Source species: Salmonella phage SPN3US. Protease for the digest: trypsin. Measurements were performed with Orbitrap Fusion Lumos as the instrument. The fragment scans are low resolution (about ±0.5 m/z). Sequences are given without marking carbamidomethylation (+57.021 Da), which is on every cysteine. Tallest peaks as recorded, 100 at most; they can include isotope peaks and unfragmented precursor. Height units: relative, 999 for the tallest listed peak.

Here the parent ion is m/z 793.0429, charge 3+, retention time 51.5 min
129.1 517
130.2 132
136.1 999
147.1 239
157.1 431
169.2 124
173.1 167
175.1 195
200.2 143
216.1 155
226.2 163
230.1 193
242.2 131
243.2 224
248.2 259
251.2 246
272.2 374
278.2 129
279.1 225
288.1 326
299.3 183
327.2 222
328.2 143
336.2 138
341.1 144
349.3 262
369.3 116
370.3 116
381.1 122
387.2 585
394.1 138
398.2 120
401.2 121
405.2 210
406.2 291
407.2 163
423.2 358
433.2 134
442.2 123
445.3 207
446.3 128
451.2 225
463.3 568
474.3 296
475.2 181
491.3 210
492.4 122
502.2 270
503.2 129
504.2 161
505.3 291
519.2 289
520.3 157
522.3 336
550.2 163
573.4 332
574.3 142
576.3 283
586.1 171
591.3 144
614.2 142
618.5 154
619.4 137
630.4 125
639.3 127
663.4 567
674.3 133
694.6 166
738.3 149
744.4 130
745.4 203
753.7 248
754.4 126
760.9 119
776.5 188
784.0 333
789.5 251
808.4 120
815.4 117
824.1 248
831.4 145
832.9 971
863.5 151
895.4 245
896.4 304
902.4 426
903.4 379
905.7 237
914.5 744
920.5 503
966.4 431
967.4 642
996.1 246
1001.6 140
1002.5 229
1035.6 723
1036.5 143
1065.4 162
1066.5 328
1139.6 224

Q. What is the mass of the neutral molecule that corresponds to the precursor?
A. 2376.107 Da, found by subtracting 1.00728 from the m/z and multiplying the difference by 3.

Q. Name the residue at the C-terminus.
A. K = lysine.

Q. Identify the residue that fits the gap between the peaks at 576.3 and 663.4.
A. Gap of 87.1 observed, consistent with residue mass 87.0 for serine (S).

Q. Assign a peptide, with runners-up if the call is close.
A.
- VGDDYYSATQNKDGSISINTTK [0.99]

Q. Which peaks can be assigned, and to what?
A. {"147.1": "y1", "248.2": "y2", "349.3": "y3", "463.3": "y4", "576.3": "y5", "663.4": "y6", "776.5": "y7", "863.5": "y8", "920.5": "y9", "1035.6": "y10", "639.3": "y12^2+", "789.5": "y15^2+", "832.9": "y16^2+", "914.5": "y17^2+", "996.1": "y18^2+", "1139.6": "y21^2+", "157.1": "b2", "272.2": "b3", "387.2": "b4", "550.2": "b5", "1065.4": "b20^2+", "230.1": "y2-H2O", "445.3": "y4-H2O", "129.1": "a2 or y1-H2O", "136.1": "Y immonium", "1036.5": "y10 13C"}

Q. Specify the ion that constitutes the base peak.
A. At m/z 136.1 the ion is Y immonium, which denotes the immonium ion of tyrosine.